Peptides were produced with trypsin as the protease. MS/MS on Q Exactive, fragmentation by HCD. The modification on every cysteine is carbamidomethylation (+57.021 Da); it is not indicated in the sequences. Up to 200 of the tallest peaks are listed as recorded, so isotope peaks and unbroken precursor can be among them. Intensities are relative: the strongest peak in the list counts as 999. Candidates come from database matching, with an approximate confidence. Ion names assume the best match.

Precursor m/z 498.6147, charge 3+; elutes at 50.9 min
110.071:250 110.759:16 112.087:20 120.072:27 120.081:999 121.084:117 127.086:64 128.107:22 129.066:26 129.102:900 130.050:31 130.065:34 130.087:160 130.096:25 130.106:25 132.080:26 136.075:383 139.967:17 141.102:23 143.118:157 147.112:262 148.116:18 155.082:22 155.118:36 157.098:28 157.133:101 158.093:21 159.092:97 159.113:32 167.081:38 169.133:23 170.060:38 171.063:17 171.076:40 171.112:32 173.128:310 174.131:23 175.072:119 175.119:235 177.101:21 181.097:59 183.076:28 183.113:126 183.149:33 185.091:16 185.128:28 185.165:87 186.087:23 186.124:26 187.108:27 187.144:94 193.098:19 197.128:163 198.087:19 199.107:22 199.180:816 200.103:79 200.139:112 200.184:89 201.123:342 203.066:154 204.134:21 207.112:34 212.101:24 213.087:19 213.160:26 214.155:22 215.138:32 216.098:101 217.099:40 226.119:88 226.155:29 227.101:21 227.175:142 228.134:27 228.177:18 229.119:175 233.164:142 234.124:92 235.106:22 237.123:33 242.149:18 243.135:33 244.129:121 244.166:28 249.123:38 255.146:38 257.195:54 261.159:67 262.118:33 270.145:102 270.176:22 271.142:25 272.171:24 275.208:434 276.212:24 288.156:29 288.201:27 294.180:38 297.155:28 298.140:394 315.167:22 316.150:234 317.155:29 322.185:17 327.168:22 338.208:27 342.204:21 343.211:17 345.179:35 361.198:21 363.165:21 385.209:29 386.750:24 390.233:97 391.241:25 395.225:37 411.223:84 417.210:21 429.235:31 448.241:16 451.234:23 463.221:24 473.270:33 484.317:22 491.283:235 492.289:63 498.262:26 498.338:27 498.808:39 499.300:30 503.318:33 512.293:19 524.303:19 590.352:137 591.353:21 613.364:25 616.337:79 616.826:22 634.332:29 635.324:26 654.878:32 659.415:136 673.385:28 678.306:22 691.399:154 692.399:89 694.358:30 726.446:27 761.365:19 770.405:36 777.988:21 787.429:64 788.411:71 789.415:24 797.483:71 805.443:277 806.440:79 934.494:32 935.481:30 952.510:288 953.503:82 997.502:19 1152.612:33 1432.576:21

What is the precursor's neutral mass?
1492.822 Da [(m/z − 1.00728) × 3].

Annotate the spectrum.
imm F (120.081), imm F 13C (121.084), y1-H2O (129.102), y1-NH3 (130.087), y1 (147.112), y1 13C (148.116), y3-NH3(2+) (187.108), a2 (199.180), a2 13C (200.184), b2 (227.175), b2 13C (228.177), y2-H2O (257.195), y2 (275.208), y2 13C (276.212), internal-NTV-H2O (297.155), internal-IDS-H2O (298.140), internal-NTV (315.167), internal-IDS (316.150), internal-IDS 13C (317.155), internal-TDK-H2O (327.168), b3 (342.204), internal-TDK (345.179), internal-FNT (363.165), y3 (390.233), y3 13C (391.241), b4-H2O (411.223), b4 (429.235), internal-DSLF (463.221), y4-H2O (473.270), y4 (491.283), y4 13C (492.289), b5-H2O (524.303), y5 (590.352), y5 13C (591.353), y11(2+) (634.332), y6-H2O (673.385), y6 (691.399), y6 13C (692.399), y7-H2O (787.429), y7-NH3 (788.411), y7-NH3 13C (789.415), y7 (805.443), y7 13C (806.440), y8-H2O (934.494), y8-NH3 (935.481), y8 (952.510)

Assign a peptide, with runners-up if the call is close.
* IIDSLFNTVTDKK (confident)

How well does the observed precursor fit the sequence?
The theoretical m/z is 498.6118, which gives an error of +5.7 ppm.